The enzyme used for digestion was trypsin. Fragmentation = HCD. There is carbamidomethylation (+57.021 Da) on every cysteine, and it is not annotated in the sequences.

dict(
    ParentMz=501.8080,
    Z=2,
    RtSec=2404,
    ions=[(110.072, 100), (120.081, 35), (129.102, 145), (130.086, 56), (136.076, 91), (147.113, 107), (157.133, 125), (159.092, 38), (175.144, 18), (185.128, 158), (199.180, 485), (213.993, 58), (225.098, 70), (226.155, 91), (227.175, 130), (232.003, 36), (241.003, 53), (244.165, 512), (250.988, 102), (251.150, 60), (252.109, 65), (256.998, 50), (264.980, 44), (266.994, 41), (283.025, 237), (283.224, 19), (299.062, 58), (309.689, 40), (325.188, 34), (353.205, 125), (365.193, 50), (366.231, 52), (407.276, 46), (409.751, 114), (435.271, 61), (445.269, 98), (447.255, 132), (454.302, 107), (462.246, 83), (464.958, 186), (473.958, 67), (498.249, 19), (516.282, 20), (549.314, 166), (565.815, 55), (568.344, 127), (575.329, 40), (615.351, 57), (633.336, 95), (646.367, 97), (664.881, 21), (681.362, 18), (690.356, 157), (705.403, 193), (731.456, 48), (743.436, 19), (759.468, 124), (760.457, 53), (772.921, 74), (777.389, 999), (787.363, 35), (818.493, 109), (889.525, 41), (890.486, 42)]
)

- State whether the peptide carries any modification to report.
  No, there is none to report.

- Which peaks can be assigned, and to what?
  147.113 y1, 244.165 y2, 454.302 y4, 568.344 y5, 705.403 y6, 353.205 y6++, 818.493 y7, 409.751 y7++, 889.525 y8, 445.269 y8++, 185.128 b2, 435.271 b4, 549.314 b5, 646.367 b6, 129.102 y1-H2O, 130.086 y1-NH3, 226.155 y2-H2O, 157.133 a2, 407.276 a4, 325.188 NPL internal, 365.193 LHN internal, 462.246 LHNP internal, 110.072 immonium H

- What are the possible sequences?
  LALHNPLPK, probability 99%

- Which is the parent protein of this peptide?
  TERF1-interacting nuclear factor 2 (TINF2, Q9BSI4), residues 225 to 233.